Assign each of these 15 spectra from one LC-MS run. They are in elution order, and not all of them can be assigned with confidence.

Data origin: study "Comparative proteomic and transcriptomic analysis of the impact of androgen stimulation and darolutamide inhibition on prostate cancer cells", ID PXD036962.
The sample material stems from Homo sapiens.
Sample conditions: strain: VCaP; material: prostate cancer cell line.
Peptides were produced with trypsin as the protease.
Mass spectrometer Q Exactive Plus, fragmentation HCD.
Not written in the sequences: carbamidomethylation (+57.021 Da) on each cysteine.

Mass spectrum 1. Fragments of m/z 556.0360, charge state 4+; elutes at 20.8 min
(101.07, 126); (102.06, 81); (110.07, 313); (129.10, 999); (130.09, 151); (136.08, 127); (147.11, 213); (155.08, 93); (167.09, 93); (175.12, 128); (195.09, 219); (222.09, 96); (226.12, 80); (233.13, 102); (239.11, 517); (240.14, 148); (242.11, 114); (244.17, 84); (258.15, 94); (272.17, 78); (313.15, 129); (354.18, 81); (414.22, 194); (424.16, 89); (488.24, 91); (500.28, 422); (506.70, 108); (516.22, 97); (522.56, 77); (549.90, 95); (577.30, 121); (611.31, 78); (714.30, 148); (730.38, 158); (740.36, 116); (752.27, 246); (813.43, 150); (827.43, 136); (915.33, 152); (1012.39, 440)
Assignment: KNQKPSQVN[Deamidated]GAPGSPTEPAGQK (uncertain)
Explained peaks: 147.11 y1, 500.28 y5, 730.38 y7, 827.43 y8, 414.22 y8^2, 577.30 b11^2, 129.10 y1-18, 130.09 y1-17, 258.15 y2-17, 611.31 y6-18, 226.12 b2-17, 354.18 b3-17, 242.11 int PGS, 313.15 int PSQ, 101.07 imm. Q, 102.06 imm. E

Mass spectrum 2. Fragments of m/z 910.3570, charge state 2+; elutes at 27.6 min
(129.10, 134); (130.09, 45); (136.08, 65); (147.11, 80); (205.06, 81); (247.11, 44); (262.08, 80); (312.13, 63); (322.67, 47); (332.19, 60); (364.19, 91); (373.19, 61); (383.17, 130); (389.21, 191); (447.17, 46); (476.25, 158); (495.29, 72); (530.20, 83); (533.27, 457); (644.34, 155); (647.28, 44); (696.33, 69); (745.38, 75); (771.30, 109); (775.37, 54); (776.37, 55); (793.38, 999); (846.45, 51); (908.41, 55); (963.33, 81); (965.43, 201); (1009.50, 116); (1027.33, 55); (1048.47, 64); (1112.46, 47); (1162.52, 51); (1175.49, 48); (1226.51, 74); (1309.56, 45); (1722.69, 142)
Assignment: M[Oxidation]GGGGAM[Dioxidation]NMGDPYGSGGQK (uncertain) / M[Oxidation]GGGGAMNM[Dioxidation]GDPYGSGGQK (outside chance) / MGGGGAM[Dioxidation]NM[Oxidation]GDPYGSGGQK (outside chance)
The doubt is over which residue is modified.
Explained peaks for the first candidate: 147.11 y1, 332.19 y3, 389.21 y4, 476.25 y5, 533.27 y6, 696.33 y7, 793.38 y8, 908.41 y9, 965.43 y10, 205.06 b2, 262.08 b3, 447.17 b6, 1027.33 b11, 129.10 y1-18, 130.09 y1-17, 775.37 y8-18, 776.37 y8-17, 771.30 y16-17^2, 312.13 b5-64, 383.17 b6-64, 963.33 b11-64, 136.08 imm. Y

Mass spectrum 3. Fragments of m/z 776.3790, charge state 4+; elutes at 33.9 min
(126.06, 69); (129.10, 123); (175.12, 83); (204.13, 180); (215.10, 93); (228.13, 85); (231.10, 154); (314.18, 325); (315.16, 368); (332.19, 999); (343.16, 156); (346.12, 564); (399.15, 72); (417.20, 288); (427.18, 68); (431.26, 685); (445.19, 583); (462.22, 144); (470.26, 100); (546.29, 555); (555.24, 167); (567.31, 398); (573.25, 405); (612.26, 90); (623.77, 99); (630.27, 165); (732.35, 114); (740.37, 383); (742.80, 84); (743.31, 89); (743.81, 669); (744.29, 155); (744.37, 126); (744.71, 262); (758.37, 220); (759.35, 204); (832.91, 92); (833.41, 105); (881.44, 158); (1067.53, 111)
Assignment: EESAEQVPPPAEAGQAPTGRPEHPAPPPEK with an M+2 precursor (uncertain) / EESAEQ[Deamidated]VPPPAEAGQAPTGRPEHPAPPPEK with an M+1 precursor (outside chance)
The extra dalton could be deamidation or an isotope peak.
Explained peaks for the first candidate: 470.26 y4, 567.31 y5, 1067.53 y21^2, 346.12 b3, 129.10 y1-18, 399.15 b4-18, 231.10 a2

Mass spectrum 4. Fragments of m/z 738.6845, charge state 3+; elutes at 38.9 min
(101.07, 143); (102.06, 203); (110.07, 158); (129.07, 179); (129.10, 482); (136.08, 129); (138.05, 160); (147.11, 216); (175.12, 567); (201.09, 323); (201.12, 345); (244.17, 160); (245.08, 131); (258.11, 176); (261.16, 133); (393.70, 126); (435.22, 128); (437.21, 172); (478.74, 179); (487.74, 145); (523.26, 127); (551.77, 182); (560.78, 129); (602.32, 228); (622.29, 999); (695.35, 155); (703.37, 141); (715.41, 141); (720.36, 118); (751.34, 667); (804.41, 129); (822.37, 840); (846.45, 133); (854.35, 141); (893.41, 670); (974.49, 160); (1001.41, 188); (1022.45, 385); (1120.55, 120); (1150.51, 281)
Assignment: KAEATTTTTSAGAEAAEGQFDR with an M+1 precursor (secure)
Modified residues: none
Chemical formula: C90H145N27O38
Calculated mass: 2212.0244 Da
Residues the ladder does not order: K1-T7, T9-A11, G18-Q19, F20-D21
Explained peaks: 175.12 y1, 437.21 y3, 622.29 y5, 751.34 y6, 822.37 y7, 893.41 y8, 1022.45 y9, 1150.51 y11, 703.37 b7, 804.41 b8, 1120.55 b12, 560.78 b12^2, 393.70 b8-18^2, 974.49 b10-18, 487.74 b10-18^2, 523.26 b11-18^2, 551.77 b12-18^2, 129.07 int AG, 201.09 int AE, 258.11 int GAE, 101.07 imm. Q, 102.06 imm. E

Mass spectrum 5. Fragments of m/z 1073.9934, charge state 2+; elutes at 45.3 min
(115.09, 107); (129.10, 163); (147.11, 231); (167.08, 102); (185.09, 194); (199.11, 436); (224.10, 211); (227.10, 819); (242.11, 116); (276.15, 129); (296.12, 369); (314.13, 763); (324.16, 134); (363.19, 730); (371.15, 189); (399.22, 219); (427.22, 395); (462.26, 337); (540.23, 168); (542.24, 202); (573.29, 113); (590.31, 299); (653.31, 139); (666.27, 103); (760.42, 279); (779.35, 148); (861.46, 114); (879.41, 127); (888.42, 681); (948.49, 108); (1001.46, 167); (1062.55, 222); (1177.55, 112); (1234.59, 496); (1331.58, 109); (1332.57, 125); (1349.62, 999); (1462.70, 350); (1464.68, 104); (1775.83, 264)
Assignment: GSPEPSEIN[Deamidated]GDNSTGLQVSEK with an M+1 precursor (probable)
Modified residues: deamidation on N9
Chemical formula: C87H140N24O39
Calculated mass: 2144.9710 Da
Residues the ladder does not order: G1-S2, P5-E7, G15-L16
Explained peaks: 147.11 y1, 276.15 y2, 363.19 y3, 462.26 y4, 590.31 y5, 760.42 y7, 861.46 y8, 948.49 y9, 1062.55 y10, 1177.55 y11, 1234.59 y12, 1349.62 y13, 1462.70 y14, 1775.83 y17, 888.42 y17^2, 1001.46 y19^2, 242.11 b3, 371.15 b4, 129.10 y1-18, 573.29 y5-17, 1332.57 y13-17, 879.41 y17-18^2, 224.10 b3-18, 666.27 b7-18, 779.35 b8-18, 167.08 int SP-18, 185.09 int SP, 199.11 int PE-28, 227.10 int PE, 296.12 int SPE-18, 314.13 int SPE, 324.16 int PEP, 427.22 int PSEI, 540.23 int PEPSE, 542.24 int PSEIN[Deamidated], 653.31 int PEPSEI

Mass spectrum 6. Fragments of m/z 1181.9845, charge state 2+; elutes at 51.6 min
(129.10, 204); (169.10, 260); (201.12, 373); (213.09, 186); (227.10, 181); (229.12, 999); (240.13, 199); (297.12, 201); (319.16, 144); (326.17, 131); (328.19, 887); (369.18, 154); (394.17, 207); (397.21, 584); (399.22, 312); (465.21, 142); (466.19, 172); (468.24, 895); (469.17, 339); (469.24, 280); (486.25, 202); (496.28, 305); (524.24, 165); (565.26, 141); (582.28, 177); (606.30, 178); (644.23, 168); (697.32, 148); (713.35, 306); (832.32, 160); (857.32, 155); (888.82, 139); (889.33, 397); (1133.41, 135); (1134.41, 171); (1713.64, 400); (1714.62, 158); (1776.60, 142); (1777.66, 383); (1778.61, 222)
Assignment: DLVASVPDMQGDGEDNHM[Oxidation]DGDK with an M+2 precursor (probable)
Modified residues: oxidation on M18
Chemical formula: C93H145N27O41S2
Calculated mass: 2359.9533 Da
Residues the ladder does not order: D1-L2, P7-D12, G13-D15, N16-D19, G20-K22
Explained peaks: 319.16 y3, 832.32 y7, 1133.41 y10, 888.82 y16^2, 229.12 b2, 328.19 b3, 399.22 b4, 486.25 b5, 129.10 y1-18, 644.23 y12-18^2, 468.24 b5-18, 201.12 a2, 1134.41 y10 13C

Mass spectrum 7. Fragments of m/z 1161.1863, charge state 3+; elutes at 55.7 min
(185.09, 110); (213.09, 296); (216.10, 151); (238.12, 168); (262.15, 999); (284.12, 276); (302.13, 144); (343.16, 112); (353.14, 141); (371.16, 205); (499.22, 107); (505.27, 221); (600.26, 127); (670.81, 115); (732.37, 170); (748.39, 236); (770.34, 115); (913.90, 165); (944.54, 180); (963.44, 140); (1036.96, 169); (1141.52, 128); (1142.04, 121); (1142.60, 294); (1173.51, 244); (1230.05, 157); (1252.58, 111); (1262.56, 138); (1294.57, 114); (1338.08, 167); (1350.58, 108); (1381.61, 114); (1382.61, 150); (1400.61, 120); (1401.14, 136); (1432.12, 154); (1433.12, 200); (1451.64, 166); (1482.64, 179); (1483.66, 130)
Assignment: ETASQTTSSEISSVM[Oxidation]VGETEASSSSQDKDKDSR with an M+1 precursor (secure)
Modified residues: oxidation on M15
Chemical formula: C135H226N40O65S
Calculated mass: 3479.5329 Da
Residues the ladder does not order: E1-A3, S4-Q5, S12-V14, G17-T19, E20-S22, S23-D27, K28-D29, K30-D31, S32-R33
Explained peaks: 262.15 y2, 505.27 y4, 748.39 y6, 1252.58 y11, 770.34 y14^2, 913.90 y17^2, 963.44 y18^2, 1036.96 y19^2, 1173.51 y22^2, 1230.05 y23^2, 1294.57 y24^2, 1338.08 y25^2, 1381.61 y26^2, 1432.12 y27^2, 1482.64 y28^2, 302.13 b3, 213.09 b2-18, 284.12 b3-18, 371.16 b4-18, 499.22 b5-18, 600.26 b6-18, 216.10 int SQ

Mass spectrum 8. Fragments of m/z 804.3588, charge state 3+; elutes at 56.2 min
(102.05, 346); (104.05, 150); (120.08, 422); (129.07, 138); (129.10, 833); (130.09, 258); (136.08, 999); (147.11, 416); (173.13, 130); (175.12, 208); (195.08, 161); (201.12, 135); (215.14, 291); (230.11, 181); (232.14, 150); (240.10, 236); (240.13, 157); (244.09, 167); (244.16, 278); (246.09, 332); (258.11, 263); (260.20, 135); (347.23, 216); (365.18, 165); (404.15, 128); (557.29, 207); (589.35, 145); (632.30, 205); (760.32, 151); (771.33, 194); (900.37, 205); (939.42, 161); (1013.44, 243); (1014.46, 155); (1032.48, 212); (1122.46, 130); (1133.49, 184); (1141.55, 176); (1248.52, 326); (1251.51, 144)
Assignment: QEYLN[Deamidated]EYEAEKIEYNESMK (probable)
Modified residues: deamidation on N5
Chemical formula: C105H155N23O40S
Calculated mass: 2410.0522 Da
Precursor error: +1.0 ppm
Residues the ladder does not order: Q1-E2, Y3-L4, N5-E10, Y14-E16, S17-M18
Explained peaks: 147.11 y1, 365.18 y3, 771.33 y6, 900.37 y7, 1013.44 y8, 1141.55 y9, 939.42 y15^2, 258.11 b2, 129.10 y1-18, 130.09 y1-17, 1133.49 y18-17^2, 240.10 b2-18, 404.15 b3-17, 760.32 b6-18, 230.11 a2, 244.09 int NE, 102.05 imm. E, 104.05 imm. M, 136.08 imm. Y

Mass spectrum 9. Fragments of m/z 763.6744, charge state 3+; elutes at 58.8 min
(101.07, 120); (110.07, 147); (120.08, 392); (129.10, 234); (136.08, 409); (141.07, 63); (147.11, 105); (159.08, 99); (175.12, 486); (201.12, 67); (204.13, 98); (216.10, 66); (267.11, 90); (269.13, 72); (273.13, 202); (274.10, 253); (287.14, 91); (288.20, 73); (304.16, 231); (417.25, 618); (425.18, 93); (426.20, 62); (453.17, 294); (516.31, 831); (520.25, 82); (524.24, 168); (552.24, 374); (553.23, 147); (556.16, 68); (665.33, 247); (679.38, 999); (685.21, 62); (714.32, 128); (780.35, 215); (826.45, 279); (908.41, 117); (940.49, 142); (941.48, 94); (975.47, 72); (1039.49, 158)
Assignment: ADEHVIDQGD[Dehydrated]DGDNFYVIER (outside chance) / ADEHVIDQGDD[Dehydrated]GDNFYVIER (outside chance) / ADEHVIDQGDDGD[Dehydrated]NFYVIER (outside chance)
The doubt is over which residue is modified.
Explained peaks for the first candidate: 175.12 y1, 304.16 y2, 417.25 y3, 516.31 y4, 679.38 y5, 826.45 y6, 940.49 y7, 453.17 b4, 552.24 b5, 665.33 b6, 780.35 b7, 908.41 b8, 287.14 y2-17, 159.08 a2, 425.18 a4, 524.24 a5, 267.11 int EH, 101.07 imm. Q, 110.07 imm. H, 120.08 imm. F, 136.08 imm. Y

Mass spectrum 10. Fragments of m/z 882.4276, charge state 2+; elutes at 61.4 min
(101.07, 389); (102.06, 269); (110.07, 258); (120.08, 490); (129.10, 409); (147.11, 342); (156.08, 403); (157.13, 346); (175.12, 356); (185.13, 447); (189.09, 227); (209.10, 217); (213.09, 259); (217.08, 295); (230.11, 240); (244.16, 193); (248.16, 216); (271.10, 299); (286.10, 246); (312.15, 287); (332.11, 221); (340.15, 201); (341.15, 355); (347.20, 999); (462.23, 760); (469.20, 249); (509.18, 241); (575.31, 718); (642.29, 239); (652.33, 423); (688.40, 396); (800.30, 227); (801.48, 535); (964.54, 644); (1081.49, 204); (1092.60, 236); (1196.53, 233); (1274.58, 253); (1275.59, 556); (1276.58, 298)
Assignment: SEDPDQQYLILN[Deamidated]TAR (secure)
Modified residues: deamidation on N12
Chemical formula: C75H118N20O29
Calculated mass: 1762.8374 Da
Precursor error: +1.9 ppm
Residues the ladder does not order: S1-E2, P4-Q6, T13-A14
Explained peaks: 175.12 y1, 347.20 y3, 462.23 y4, 575.31 y5, 688.40 y6, 801.48 y7, 964.54 y8, 1092.60 y9, 217.08 b2, 332.11 b3, 800.30 b7, 189.09 a2, 341.15 int PDQ, 469.20 int PDQQ, 101.07 imm. Q, 102.06 imm. E

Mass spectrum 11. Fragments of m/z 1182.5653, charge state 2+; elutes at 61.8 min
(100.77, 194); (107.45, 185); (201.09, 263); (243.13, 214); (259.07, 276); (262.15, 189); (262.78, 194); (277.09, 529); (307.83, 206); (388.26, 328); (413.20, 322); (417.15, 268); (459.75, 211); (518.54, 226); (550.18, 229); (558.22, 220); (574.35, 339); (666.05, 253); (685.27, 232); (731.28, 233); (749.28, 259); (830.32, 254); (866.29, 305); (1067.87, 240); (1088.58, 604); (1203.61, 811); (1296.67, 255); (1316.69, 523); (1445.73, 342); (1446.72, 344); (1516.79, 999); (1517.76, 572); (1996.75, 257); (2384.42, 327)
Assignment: M[Oxidation]ESADQAVAELN[Deamidated]GTQVESVQLK (probable)
Modified residues: oxidation on M1 and deamidation on N12
Chemical formula: C97H162N26O40S
Calculated mass: 2363.1162 Da
Precursor error: -0.1 ppm
Residues the ladder does not order: M1-E2, S3-D5, Q6-A7, G13-E17, S18-V19, Q20-K22
Explained peaks: 388.26 y3, 574.35 y5, 1088.58 y10, 1203.61 y11, 1316.69 y12, 1445.73 y13, 1516.79 y14, 277.09 b2, 550.18 b5, 749.28 b7, 259.07 b2-18, 417.15 b4-18, 731.28 b7-18, 830.32 b8-18, 201.09 int AE, 243.13 int EL, 1446.72 y13 13C

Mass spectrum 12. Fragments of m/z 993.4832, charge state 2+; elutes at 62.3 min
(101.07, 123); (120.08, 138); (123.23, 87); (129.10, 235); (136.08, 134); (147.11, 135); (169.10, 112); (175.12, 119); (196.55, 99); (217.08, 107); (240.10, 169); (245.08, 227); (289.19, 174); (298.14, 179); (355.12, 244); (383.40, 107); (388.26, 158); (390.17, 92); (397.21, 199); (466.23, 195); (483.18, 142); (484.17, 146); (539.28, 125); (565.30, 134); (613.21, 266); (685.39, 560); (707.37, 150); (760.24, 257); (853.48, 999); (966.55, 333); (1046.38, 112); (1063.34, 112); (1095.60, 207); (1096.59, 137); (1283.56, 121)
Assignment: QQDEEM[Oxidation]LELPAPAEVAAK with an M+1 precursor (probable)
Modified residues: oxidation on M6
Chemical formula: C84H137N21O32S
Calculated mass: 1983.9459 Da
Residues the ladder does not order: Q1-L7, P10-A11, P12-E14
Explained peaks: 147.11 y1, 289.19 y3, 388.26 y4, 685.39 y7, 853.48 y9, 966.55 y10, 1095.60 y11, 129.10 y1-18, 240.10 b2-17, 355.12 b3-17, 483.18 b4-18, 484.17 b4-17, 613.21 b5-17, 760.24 b6-17, 1283.56 b11-17, 101.07 a1, 169.10 int PA, 217.08 int DE-28, 245.08 int DE, 298.14 int PAE, 390.17 int EM[Oxidation]L, 397.21 int PAEV, 466.23 int PAPAE, 539.28 int PAEVAA, 565.30 int PAPAEV

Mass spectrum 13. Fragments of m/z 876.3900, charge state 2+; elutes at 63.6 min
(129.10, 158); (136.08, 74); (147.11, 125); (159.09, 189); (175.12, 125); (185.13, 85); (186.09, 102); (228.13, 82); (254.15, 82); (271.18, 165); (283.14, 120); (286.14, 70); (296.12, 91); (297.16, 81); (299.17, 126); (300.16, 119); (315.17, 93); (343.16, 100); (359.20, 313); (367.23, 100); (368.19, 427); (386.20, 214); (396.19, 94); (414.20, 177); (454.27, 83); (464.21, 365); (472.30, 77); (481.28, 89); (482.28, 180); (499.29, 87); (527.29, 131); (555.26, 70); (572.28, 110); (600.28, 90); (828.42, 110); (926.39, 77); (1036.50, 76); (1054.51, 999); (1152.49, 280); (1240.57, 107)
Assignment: AGGLDWPEATEVS[Phospho]PSR (probable)
Modified residues: phosphorylation on S13
Chemical formula: C72H111N20O29P
Calculated mass: 1750.7563 Da
Precursor error: +5.2 ppm
Residues the ladder does not order: A1-G3, P7-E8, A9-S13, P14-S15
Explained peaks: 175.12 y1, 359.20 y3, 926.39 y8, 1152.49 y10, 186.09 b3, 299.17 b4, 414.20 b5, 600.28 b6, 527.29 y5-98, 828.42 y8-98, 1054.51 y10-98, 396.19 b5-18, 271.18 a4, 386.20 a5, 572.28 a6, 228.13 int GGL, 286.14 int GLD, 343.16 int GGLD, 159.09 imm. W

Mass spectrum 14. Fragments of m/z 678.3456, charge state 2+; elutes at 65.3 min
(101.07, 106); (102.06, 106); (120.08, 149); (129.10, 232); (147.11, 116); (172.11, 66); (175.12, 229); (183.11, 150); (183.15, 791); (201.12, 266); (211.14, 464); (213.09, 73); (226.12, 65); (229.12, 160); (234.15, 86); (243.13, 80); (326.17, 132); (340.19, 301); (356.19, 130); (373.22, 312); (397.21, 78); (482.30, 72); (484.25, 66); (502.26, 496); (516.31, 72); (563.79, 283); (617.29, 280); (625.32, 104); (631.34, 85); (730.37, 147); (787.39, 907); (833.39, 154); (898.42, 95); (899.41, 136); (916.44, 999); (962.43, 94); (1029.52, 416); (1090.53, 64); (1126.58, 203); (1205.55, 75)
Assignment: LDPLEGLDEPTR with an M+1 precursor (secure)
Modified residues: none
Chemical formula: C58H95N15O22
Calculated mass: 1353.6776 Da
Residues the ladder does not order: L1-D2, P10-T11
Explained peaks: 175.12 y1, 373.22 y3, 502.26 y4, 617.29 y5, 730.37 y6, 787.39 y7, 916.44 y8, 1029.52 y9, 1126.58 y10, 563.79 y10^2, 229.12 b2, 326.17 b3, 625.32 b6, 356.19 y3-17, 484.25 y4-18, 898.42 y8-18, 899.41 y8-17, 201.12 a2, 183.15 int PL-28, 211.14 int PL, 213.09 int DP, 243.13 int LE, 340.19 int PLE, 397.21 int PLEG, 102.06 imm. E

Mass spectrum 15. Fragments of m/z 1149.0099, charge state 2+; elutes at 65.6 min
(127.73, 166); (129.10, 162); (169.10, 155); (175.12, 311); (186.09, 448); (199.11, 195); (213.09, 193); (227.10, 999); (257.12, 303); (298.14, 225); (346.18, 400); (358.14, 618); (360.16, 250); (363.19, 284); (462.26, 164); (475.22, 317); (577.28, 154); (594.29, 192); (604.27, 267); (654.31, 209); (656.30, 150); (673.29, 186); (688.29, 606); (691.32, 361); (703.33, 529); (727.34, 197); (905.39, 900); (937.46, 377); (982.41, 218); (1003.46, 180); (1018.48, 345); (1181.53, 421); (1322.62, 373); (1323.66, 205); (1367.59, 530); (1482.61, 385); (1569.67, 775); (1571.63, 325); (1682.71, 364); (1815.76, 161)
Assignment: ANAPEMLSDGEYISDVEEGNR with an M+1 precursor (secure)
Modified residues: none
Chemical formula: C94H146N26O39S
Calculated mass: 2294.9961 Da
Residues the ladder does not order: A1-N2, P4-L7, S8-D9, G10-E11, S14-D15, G19-N20
Explained peaks: 175.12 y1, 346.18 y3, 475.22 y4, 604.27 y5, 703.33 y6, 905.39 y8, 1018.48 y9, 1181.53 y10, 1367.59 y12, 1569.67 y14, 186.09 b2, 257.12 b3, 727.34 b7, 169.10 int AP, 199.11 int PE-28, 227.10 int PE, 298.14 int APE, 358.14 int PEM